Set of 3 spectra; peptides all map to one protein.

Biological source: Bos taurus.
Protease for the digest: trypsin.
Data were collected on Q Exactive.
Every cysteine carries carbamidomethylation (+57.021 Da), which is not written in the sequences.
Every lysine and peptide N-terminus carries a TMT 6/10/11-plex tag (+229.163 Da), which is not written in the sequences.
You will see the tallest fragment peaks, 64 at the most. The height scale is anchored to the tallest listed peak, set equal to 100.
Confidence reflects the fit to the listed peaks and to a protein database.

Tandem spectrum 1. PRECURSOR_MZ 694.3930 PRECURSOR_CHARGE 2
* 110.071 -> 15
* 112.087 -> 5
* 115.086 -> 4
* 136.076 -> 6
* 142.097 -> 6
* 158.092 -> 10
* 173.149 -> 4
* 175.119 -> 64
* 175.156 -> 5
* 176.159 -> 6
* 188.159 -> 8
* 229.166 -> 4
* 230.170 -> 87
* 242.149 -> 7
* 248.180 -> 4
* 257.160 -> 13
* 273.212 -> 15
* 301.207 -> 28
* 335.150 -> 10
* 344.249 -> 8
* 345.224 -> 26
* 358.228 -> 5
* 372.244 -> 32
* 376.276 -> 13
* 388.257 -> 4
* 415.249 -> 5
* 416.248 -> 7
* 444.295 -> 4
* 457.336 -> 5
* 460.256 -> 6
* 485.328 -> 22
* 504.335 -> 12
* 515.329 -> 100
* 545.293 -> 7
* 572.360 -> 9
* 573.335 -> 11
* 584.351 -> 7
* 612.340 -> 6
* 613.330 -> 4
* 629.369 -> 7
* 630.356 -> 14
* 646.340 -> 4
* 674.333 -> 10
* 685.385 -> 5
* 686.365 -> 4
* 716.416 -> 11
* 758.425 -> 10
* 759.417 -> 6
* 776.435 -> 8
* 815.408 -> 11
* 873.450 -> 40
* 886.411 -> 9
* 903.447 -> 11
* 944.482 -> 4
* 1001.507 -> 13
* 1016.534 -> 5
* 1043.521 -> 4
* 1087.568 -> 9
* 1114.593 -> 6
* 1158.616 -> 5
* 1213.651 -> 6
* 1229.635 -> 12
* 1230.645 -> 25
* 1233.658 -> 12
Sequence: AAISGEN(+0.98)AGLVR
Confidence: high
Could also be: none in contention
Annotated peaks:
immonium R-NH3	112.087
y_1-NH3	158.092
y_1	175.119
tag ion	230.170
int. AGL	242.149
y_2-NH3	257.160
a_1	273.212
b_1	301.207
a_2	344.249
b_2	372.244
y_4	444.295
a_3	457.336
b_3	485.328
y_5	515.329
b_4	572.360
y_6-NH3	613.330
y_6	630.356
prec-H2O(2+)	685.385
b_6	758.425
b_7	873.450
y_9	903.447
b_8	944.482
b_9	1001.507
y_10	1016.534
y_11	1087.568
b_10	1114.593
b_11	1213.651

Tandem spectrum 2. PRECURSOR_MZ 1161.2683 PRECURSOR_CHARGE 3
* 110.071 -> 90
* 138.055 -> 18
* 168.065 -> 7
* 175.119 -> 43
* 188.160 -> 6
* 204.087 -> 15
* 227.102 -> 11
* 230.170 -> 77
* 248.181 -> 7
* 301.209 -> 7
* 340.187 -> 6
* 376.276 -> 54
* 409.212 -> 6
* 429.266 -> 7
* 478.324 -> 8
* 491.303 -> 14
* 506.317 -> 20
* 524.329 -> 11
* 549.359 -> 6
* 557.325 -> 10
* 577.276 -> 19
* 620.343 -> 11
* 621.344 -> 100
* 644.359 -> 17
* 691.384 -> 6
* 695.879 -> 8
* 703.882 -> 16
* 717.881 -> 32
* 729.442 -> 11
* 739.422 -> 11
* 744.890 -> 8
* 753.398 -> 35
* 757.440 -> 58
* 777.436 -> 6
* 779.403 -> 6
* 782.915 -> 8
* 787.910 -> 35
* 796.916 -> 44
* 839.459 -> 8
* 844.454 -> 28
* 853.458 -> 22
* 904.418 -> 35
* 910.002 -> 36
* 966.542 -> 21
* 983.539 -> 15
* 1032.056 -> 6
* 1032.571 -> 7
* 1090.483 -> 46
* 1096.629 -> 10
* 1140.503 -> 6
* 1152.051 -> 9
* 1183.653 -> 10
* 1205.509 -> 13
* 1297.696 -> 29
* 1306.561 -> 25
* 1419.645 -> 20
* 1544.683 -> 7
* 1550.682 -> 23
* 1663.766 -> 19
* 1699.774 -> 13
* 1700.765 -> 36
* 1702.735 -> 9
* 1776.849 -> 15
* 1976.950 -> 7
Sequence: AQQSLPELSNHASILIMLTDGEPTEGVMDR
Confidence: fairly high
Could also be: none in contention
Annotated peaks:
immonium H	110.071
y_1	175.119
int. PE	227.102
tag ion	230.170
b_1	301.209
int. LPE	340.187
b_2	429.266
b_3	557.325
y_5	577.276
b_4	644.359
b_11(2+)	717.881
a_5	729.442
b_12-NH3(2+)	744.890
b_12(2+)	753.398
b_5	757.440
b_13-H2O(2+)	787.910
b_13(2+)	796.916
b_14-H2O(2+)	844.454
b_14(2+)	853.458
y_8	904.418
b_15(2+)	910.002
b_16(2+)	966.542
b_7	983.539
b_17(2+)	1032.056
y_10	1090.483
b_8	1096.629
b_9	1183.653
y_11	1205.509
b_10	1297.696
y_12	1306.561
y_13	1419.645
y_14	1550.682
y_15	1663.766
y_16	1776.849
y_18	1976.950

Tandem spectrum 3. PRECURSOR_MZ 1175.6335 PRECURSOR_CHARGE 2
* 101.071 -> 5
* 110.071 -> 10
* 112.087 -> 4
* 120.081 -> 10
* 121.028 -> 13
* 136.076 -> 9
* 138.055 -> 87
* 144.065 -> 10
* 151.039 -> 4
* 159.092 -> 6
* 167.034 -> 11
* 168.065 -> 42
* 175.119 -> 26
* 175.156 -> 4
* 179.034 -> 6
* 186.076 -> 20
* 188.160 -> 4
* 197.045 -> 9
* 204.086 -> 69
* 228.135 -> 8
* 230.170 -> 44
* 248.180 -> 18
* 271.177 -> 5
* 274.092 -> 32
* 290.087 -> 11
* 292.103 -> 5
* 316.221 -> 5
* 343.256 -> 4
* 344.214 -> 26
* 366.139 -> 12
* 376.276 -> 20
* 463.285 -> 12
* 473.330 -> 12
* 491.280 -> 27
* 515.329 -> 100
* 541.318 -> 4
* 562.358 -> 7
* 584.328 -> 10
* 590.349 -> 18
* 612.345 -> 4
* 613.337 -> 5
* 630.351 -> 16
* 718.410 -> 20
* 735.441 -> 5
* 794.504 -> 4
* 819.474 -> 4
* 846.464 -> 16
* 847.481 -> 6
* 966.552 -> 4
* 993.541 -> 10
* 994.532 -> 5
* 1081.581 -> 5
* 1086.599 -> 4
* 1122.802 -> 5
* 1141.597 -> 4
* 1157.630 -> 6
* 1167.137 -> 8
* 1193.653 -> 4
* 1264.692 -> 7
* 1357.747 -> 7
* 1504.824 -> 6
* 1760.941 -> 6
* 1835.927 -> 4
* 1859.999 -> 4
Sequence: NFVQQFSLAGATNLN(+0.98)GGLLR
Confidence: high
Could also be: none in contention
Annotated peaks:
immonium Q	101.071
immonium R-NH3	112.087
immonium F	120.081
y_1	175.119
int. GGL	228.135
tag ion	230.170
y_2-NH3	271.177
a_1	316.221
b_1	344.214
a_2	463.285
b_2	491.280
y_5	515.329
a_3	562.358
b_3	590.349
y_6-NH3	613.337
y_6	630.351
b_4	718.410
b_5	846.464
b_6	993.541
y_11	1086.599
y_12	1157.630
prec-NH3(2+)	1167.137
b_8	1193.653
b_9	1264.692
y_14	1357.747
y_15	1504.824
y_17	1760.941
b_15	1835.927
y_18	1859.999

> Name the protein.
Inter-alpha-trypsin inhibitor heavy chain H1 (ITIH1, Q0VCM5).

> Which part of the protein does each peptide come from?
AAISGENAGLVR (121-132), NFVQQFSLAGATNLNGGLLR (352-371), AQQSLPELSNHASILIMLTDGEPTEGVMDR (379-408).

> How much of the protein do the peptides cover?
7% coverage, from 62 of 906 residues.